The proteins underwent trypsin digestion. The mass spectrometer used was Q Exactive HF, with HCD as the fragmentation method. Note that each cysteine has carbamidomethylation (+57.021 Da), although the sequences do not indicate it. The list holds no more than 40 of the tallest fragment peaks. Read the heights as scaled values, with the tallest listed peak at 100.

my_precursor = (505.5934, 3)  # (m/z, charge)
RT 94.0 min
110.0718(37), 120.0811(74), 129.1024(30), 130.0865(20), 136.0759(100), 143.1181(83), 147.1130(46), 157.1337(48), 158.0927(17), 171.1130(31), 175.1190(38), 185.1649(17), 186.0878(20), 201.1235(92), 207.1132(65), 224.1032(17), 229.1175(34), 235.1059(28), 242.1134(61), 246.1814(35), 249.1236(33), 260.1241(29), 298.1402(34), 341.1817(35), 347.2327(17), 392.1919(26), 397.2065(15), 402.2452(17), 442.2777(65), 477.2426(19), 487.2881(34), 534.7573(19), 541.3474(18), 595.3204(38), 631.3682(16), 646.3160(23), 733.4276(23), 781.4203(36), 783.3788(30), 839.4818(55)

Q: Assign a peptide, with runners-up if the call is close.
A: AYVLDGLHEDLNR
ID confidence: secure, 99%
Next best: -

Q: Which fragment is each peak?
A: 110.07 -> imm(H), 136.08 -> imm(Y), 158.09 -> y1-NH3, 175.12 -> y1, 207.11 -> a2, 235.11 -> b2, 392.19 -> y6 2+, 402.25 -> y3, 477.24 -> y8 2+, 534.76 -> y9 2+, 646.32 -> y5, 783.38 -> y6

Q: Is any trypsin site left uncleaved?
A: None were missed.

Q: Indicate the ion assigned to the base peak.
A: m/z 136.0759 is assigned as imm(Y), that is, the immonium ion of tyrosine.